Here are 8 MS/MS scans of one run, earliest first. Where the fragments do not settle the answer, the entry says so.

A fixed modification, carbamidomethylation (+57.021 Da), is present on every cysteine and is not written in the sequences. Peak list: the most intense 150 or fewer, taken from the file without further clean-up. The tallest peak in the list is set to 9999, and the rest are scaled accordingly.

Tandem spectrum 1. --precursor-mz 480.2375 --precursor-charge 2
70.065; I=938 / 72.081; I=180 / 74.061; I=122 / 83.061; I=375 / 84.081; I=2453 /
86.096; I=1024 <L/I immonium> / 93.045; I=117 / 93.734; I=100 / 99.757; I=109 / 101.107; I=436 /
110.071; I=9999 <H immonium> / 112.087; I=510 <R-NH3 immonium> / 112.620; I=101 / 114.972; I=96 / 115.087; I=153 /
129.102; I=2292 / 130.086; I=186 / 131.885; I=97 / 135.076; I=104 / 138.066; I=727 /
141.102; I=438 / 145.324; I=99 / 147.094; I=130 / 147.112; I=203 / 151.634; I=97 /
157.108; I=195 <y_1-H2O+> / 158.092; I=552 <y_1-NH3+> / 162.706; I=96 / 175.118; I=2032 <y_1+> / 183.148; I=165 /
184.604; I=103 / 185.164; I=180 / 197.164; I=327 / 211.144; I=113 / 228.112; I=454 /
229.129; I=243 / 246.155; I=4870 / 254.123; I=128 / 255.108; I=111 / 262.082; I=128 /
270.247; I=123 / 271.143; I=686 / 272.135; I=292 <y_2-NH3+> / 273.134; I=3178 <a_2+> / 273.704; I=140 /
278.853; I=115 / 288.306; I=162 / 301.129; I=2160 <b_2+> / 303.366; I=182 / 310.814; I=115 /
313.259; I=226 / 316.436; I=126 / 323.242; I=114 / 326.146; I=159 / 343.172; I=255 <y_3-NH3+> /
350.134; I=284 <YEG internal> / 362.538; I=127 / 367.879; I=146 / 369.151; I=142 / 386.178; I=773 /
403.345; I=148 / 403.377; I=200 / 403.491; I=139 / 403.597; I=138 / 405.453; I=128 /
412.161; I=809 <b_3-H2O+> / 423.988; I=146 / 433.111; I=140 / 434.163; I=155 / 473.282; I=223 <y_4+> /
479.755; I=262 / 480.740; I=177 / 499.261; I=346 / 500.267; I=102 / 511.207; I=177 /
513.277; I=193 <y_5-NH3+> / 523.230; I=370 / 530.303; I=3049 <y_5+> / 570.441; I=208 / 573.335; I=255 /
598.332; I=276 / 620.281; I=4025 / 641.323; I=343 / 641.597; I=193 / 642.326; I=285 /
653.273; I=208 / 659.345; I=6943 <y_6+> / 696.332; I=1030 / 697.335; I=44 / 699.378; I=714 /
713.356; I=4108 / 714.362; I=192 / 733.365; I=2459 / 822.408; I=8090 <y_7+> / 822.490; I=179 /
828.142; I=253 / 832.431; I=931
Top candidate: HYEGLANR
Confidence: 0.99
Mods: none
Precursor mass error: -1.7 ppm
Probable co-eluting peptide: RNDIVDAR, charge 2, m/z 479.76; its peaks: y_2+ = 246.155, b_3+ = 386.178, b_4+ = 499.261, y_5+ = 573.335, b_5+ = 598.332, b_6+ = 713.356

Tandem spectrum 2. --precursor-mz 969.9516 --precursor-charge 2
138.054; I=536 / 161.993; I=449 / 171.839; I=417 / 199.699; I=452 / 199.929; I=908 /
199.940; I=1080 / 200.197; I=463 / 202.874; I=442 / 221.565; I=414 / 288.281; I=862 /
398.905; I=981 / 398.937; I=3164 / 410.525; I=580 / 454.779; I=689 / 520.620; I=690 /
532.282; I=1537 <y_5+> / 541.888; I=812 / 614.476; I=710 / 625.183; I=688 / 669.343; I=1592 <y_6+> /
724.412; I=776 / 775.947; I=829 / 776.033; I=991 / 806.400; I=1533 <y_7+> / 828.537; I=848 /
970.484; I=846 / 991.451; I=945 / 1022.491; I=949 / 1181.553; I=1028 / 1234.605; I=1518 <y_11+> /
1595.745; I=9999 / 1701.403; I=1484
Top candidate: SSSSENLNVSQHHGVNSR
Confidence: 0.60

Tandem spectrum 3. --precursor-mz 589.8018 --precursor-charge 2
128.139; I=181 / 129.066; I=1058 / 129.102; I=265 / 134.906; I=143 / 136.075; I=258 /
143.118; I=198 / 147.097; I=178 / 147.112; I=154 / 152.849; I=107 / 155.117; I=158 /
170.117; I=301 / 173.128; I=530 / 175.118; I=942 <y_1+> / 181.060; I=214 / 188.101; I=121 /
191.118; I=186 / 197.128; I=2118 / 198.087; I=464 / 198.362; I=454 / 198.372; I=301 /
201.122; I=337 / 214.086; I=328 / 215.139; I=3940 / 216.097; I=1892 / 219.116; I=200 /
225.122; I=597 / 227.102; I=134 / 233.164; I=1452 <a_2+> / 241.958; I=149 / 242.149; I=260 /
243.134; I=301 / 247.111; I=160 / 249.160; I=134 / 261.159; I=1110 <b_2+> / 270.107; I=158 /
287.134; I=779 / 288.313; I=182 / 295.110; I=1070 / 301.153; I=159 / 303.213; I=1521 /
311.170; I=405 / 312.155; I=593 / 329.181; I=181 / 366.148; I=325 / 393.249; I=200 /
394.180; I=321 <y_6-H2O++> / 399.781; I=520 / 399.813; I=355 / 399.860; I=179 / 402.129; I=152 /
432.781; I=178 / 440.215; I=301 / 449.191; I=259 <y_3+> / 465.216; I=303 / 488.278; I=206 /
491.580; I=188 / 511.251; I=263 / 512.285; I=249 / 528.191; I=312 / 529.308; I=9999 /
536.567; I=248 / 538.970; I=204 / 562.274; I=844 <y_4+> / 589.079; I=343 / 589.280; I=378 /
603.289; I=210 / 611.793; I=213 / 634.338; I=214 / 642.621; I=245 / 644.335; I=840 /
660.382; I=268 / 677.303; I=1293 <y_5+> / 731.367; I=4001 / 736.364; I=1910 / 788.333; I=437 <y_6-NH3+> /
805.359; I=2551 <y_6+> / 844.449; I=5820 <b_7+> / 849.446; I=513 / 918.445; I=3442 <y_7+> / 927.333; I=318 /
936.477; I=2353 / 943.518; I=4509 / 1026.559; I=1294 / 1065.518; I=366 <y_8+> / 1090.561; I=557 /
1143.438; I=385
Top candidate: LFIQDLNCR
Confidence: 0.99
Mods: only the fixed ones
Precursor mass error: -2.0 ppm
Probable co-eluting peptide: EISQAFM(ox)VLSDPEKR, charge 3, m/z 589.30; its peaks: b_2+ = 243.134, y_2+ = 303.213, y_4+ = 529.308, y_5+ = 644.335, y_6+ = 731.367, y_8+ = 943.518

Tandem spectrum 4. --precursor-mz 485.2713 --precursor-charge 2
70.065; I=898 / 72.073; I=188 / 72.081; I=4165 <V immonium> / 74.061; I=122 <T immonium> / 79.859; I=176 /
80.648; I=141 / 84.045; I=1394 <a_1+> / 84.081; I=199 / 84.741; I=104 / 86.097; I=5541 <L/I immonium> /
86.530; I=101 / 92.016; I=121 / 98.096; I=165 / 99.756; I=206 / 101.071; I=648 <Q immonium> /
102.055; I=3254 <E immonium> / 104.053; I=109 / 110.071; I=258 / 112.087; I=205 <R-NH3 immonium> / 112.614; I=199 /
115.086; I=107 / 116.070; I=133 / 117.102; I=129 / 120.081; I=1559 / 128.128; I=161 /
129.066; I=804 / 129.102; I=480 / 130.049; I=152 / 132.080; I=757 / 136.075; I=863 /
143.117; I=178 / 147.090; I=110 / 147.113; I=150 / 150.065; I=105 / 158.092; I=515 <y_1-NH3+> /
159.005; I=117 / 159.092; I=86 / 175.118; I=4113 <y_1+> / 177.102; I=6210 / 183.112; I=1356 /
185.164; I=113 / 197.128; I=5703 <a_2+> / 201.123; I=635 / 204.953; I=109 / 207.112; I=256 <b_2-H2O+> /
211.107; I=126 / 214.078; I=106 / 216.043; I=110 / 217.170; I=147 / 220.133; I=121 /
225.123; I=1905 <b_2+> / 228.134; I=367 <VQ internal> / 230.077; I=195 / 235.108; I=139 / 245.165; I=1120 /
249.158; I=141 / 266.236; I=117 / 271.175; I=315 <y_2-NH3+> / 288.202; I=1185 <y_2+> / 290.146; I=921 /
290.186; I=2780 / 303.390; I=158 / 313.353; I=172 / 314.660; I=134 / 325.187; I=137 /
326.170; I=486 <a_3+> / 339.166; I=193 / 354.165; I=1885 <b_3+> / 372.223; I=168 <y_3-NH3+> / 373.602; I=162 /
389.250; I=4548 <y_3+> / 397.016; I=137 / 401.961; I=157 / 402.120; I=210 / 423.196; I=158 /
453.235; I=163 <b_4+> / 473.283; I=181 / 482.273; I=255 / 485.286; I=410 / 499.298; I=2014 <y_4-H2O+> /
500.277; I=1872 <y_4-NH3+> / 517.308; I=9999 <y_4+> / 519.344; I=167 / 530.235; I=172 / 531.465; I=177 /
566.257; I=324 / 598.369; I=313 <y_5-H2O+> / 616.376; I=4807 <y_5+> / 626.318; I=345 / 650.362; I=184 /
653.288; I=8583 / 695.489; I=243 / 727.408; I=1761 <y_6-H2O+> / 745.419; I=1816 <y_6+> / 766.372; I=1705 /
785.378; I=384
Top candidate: (pyro)-QIEVQTIR
Confidence: 0.99
Mods: cyclisation to pyroglutamate on the N-terminus
Precursor mass error: -1.1 ppm

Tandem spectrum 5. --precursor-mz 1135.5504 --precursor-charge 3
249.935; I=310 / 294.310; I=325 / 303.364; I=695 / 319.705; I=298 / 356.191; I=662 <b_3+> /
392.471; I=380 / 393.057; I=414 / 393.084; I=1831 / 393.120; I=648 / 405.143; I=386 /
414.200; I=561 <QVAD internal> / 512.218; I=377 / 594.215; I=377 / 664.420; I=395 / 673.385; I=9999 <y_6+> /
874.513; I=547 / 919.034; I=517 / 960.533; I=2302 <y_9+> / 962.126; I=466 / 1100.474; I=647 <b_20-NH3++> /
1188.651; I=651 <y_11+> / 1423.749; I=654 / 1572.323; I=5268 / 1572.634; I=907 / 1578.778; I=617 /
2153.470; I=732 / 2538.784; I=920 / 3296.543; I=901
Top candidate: NIQVADNHENTTNTSELTSFEVSSIPQSTIK
Confidence: 0.60

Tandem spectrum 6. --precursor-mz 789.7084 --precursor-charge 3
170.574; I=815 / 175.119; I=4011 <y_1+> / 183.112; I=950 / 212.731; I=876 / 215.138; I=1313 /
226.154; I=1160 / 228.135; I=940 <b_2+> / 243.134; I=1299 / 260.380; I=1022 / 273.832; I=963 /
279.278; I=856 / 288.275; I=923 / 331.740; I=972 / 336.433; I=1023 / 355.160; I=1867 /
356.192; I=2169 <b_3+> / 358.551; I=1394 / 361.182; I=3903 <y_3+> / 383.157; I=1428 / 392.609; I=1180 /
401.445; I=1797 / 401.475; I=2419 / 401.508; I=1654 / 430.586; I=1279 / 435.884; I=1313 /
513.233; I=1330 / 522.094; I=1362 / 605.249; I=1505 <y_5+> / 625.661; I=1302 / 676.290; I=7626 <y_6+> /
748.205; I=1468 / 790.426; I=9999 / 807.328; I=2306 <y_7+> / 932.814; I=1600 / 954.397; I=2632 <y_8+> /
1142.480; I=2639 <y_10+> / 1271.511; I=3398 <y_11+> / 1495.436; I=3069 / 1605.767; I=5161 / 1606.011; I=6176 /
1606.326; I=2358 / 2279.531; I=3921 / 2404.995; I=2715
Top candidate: INQLEEQLKESTFMAEDADR
Confidence: 0.99
Mods: none
Precursor mass error: -1.1 ppm

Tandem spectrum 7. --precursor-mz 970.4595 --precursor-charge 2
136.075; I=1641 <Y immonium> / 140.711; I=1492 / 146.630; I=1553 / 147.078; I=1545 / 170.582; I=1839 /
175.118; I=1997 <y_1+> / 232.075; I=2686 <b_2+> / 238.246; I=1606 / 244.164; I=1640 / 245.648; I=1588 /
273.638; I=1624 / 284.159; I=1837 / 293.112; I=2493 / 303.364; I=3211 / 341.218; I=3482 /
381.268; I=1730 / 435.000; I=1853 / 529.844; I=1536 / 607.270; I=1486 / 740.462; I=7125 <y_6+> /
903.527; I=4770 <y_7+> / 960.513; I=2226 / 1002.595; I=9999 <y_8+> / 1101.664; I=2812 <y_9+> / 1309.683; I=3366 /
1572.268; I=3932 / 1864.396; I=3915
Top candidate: ACASCCEVVYPLELIR
Confidence: 0.90
Mods: only the fixed ones
Precursor mass error: +2.2 ppm

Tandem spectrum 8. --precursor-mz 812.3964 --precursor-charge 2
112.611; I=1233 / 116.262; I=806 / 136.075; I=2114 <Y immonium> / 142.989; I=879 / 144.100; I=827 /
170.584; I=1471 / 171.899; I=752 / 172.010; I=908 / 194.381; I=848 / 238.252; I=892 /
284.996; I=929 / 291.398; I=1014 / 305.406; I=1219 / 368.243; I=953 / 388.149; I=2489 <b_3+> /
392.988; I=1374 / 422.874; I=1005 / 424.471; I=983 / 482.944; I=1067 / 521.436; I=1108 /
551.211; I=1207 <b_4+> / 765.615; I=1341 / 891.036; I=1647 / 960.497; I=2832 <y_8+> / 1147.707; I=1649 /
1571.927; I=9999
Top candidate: (pyro)-QFEYILDQLNETK
Confidence: 0.90
Mods: cyclisation to pyroglutamate on the N-terminus
Precursor mass error: -2.8 ppm

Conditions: The sample was sourced from Schistosoma mansoni. Sample details: material: esophageal fragment of adult worm; time: adult, 45 days after mouse infection. Cleaved with trypsin. The instrument was Q Exactive HF.